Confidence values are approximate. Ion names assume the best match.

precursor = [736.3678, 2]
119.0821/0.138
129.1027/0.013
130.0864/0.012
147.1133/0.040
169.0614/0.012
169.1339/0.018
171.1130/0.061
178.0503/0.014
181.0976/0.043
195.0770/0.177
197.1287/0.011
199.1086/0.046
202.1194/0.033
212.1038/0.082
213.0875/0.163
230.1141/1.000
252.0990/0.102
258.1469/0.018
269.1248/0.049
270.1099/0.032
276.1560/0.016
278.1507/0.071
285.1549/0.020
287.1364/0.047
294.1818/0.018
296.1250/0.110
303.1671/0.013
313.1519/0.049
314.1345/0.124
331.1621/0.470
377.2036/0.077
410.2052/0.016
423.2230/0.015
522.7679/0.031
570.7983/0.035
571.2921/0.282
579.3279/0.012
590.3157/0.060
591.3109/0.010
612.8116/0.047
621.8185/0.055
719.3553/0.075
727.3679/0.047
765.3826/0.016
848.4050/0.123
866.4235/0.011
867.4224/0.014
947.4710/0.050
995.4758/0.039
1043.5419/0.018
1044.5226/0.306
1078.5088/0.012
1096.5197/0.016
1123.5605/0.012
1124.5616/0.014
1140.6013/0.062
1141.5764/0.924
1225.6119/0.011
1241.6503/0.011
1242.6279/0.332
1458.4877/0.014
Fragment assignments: y1 = 147.1133, y2 = 276.1560, y3 = 377.2036, y5 = 590.3157, y6 = 719.3553, y7 = 848.4050, y8 = 947.4710, y9 = 1044.5226, y9^2+ = 522.7679, y10 = 1141.5764, y10^2+ = 571.2921, y11 = 1242.6279, y11^2+ = 621.8185, b2 = 230.1141, b3 = 331.1621, y1-H2O = 129.1027, y1-NH3 = 130.0864, y2-H2O = 258.1469, y10-H2O = 1123.5605, y11-H2O^2+ = 612.8116, b2-H2O = 212.1038, b2-NH3 = 213.0875, b3-H2O = 313.1519, b3-NH3 = 314.1345, b4-H2O = 410.2052, b10-NH3 = 1078.5088, a2 = 202.1194, a3 = 303.1671, precursor-H2O^2+ = 727.3679, int PV-CO = 169.1339, int TP-CO = 171.1130, int TP-H2O = 181.0976, int PV = 197.1287, int TP = 199.1086, int PPV = 294.1818, int PPVE = 423.2230, y10-H2O isotope = 1124.5616
Proposed peptide: TQTPPVEENVTQ[Deamidated]K
Match confidence: 98%
Chemical formula: C62H102N16O25
Calculated monoisotopic mass: 1470.7202 Da
Bonds covered: 10 of 12
Protein: tRNA N(3)-cytidine methyltransferase METTL2B (METTL2B, Q6P1Q9)
Residues: 152-164
Taxon: Homo sapiens

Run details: The material is from Homo sapiens. The digest was prepared with trypsin. Fragment ions were generated by HCD.